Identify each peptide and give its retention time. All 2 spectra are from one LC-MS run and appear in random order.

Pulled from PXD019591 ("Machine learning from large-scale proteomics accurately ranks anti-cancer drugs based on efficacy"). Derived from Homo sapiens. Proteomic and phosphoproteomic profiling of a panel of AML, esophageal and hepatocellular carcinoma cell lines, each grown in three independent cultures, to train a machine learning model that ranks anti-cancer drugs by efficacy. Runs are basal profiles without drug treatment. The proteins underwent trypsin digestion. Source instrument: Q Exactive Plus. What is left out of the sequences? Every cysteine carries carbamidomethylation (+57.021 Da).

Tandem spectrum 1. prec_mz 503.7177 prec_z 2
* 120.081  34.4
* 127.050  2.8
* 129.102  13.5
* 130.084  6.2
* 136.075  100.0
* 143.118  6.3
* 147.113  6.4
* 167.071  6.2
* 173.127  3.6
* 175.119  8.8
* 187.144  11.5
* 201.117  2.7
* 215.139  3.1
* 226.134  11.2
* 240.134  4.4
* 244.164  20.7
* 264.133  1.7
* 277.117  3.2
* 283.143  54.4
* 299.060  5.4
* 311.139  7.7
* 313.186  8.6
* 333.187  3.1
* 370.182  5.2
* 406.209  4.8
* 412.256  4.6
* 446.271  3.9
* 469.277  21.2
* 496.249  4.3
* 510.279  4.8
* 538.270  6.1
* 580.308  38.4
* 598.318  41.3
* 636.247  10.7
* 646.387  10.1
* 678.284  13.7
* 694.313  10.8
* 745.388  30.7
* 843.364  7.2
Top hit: YFEGVS[+79.9663]PK
Confidence: 99%
Peaks accounted for:
imm Y: 136.075
a2: 283.143
y6-H3PO4: 598.318
imm F: 120.081
y7-H3PO4: 745.388
y5-H3PO4: 469.277
y2: 244.164
y6-H2O: 678.284
y1-H2O: 129.102
y3-H3PO4: 313.186
b2: 311.139
y7: 843.364
y1: 147.113
y1-NH3: 130.084
y4-H3PO4: 412.256
internal-FE: 277.117
RT: 41.8 min

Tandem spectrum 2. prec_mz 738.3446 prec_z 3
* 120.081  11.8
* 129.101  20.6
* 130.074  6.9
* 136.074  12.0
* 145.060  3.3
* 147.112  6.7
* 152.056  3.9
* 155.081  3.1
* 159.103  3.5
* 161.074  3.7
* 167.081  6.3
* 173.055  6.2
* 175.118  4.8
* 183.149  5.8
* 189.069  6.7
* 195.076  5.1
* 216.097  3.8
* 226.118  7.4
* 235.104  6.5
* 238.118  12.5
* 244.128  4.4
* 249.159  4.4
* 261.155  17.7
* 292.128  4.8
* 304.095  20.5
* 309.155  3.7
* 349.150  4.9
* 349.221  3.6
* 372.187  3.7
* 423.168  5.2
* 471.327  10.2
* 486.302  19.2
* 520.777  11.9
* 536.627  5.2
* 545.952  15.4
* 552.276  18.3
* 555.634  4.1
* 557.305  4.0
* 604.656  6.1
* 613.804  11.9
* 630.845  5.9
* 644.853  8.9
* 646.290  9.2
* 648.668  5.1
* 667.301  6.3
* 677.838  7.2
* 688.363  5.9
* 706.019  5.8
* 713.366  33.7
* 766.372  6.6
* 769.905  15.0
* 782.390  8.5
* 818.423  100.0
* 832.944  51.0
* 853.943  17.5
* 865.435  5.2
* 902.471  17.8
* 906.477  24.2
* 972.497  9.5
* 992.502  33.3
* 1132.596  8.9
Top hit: MGDFGS[+79.9663]IHRPGIVVDYQNK
Confidence: 99%
Peaks accounted for:
y15-H3PO4++: 832.944
y18-H3PO4++: 992.502
y16-H3PO4++: 906.477
y1-H2O: 129.101
b3: 304.095
y4: 552.276
y2: 261.155
imm Y: 136.074
imm F: 120.081
y11++: 644.853
y10: 1132.596
b15-H3PO4++: 782.390
y1: 147.112
b2: 189.069
y6: 766.372
y5: 667.301
y7: 865.435
y2-NH3: 244.128
y3-NH3: 372.187
a2: 161.074
RT: 48.1 min